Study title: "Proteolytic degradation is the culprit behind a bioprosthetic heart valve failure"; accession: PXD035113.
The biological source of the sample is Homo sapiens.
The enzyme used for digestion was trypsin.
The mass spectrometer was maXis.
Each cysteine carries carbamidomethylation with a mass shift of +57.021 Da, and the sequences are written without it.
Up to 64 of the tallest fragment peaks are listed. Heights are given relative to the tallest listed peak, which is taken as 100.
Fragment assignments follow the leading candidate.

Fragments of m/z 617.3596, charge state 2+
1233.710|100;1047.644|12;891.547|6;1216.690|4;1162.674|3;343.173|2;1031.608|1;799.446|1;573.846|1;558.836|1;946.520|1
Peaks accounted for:
  891.547 y7
  1047.644 y8
  1162.674 y9
  343.173 b3
  799.446 b7
  946.520 b8
  1233.710 precursor
Match: AN[Deamidated]RPFLVFIR
Assignment confidence: very high, 99%
Formula: C59H92N16O13; Order not fixed by the main ion series: P4-V7, I9-R10